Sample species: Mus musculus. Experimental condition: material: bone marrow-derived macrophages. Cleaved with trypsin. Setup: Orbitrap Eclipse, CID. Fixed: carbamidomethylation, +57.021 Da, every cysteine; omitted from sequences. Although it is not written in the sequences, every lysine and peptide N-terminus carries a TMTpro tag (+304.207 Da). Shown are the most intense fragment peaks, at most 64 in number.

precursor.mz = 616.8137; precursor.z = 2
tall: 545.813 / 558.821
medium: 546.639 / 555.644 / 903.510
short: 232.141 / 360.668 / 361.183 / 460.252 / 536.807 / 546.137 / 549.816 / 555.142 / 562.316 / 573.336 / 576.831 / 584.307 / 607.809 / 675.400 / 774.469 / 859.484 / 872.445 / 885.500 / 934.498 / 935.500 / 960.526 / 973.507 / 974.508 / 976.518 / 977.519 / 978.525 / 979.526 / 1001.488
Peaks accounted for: [(232.141, "y2"), (361.183, "y3"), (460.252, "y4"), (562.316, "b3-H3PO4"), (573.336, "y5"), (607.809, "precursor-H2O(2+)"), (675.400, "b4-H3PO4"), (774.469, "b5-H3PO4"), (872.445, "b5"), (903.510, "b6-H3PO4"), (960.526, "b7-H3PO4"), (1001.488, "b6")]
Sequence: S[+79.9663]TSLVEGR
Chance of being right: 60%
Lower-ranked matches: STS[+79.9663]LVEGR (30%); ST[+79.9663]SLVEGR (10%)
The doubt is over which residue is modified.
Protein match: mRNA decay activator protein ZFP36 (Zfp36, P22893)